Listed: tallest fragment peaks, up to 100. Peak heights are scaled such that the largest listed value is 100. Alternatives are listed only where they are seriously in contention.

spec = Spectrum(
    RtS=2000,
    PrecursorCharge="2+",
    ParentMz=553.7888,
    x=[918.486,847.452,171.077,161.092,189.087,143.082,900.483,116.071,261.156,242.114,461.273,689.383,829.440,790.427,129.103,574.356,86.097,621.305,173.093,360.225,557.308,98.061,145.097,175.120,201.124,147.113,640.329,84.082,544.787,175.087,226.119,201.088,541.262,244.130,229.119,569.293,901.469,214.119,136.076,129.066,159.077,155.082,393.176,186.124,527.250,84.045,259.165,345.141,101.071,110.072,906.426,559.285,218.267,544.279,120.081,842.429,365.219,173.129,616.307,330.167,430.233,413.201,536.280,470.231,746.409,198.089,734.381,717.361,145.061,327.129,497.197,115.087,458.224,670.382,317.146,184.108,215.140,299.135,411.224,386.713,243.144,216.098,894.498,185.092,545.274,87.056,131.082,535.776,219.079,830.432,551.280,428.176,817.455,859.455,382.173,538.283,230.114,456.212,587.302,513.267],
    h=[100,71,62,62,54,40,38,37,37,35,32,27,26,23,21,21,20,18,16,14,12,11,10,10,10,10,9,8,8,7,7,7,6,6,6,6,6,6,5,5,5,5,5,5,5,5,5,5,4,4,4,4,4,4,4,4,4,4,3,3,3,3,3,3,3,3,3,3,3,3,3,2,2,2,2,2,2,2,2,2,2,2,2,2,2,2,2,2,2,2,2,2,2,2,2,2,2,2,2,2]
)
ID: STQLESSLNK
Certainty: 95%
Modifications: none
Molecular formula: C45H79N13O19
Explained intensity: 50%
Bond coverage: 6 of 9
Species: Homo sapiens
Neutral mass: 1105.563 Da
Assigned peaks: 84.045 Imm-E-H2O, 84.082 Imm-K-NH3, 86.097 Imm-L/I, 87.056 Imm-N, 101.071 Imm-Q, 129.103 y1-H2O, 147.113 y1, 161.092 a2, 171.077 b2-H2O, 173.129 internal-SL-CO, 189.087 b2, 201.124 internal-SL, 230.114 internal-TQ, 243.144 y2-H2O, 244.130 y2-NH3, 261.156 y2, 299.135 b3-H2O, 317.146 b3, 330.167 internal-LES, 386.713 y7-H2O²⁺, 413.201 b4-NH3, 430.233 b4, 458.224 internal-QLES, 461.273 y4, 541.262 b5-H2O, 544.787 prec-H2O²⁺, 545.274 prec-NH3²⁺, 790.427 y7, 900.483 y8-H2O, 901.469 y8-NH3, 918.486 y8

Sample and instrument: Origin (species): Homo sapiens. Take into account that no protease digestion was applied to these peptides. MS/MS acquired on orbitrap.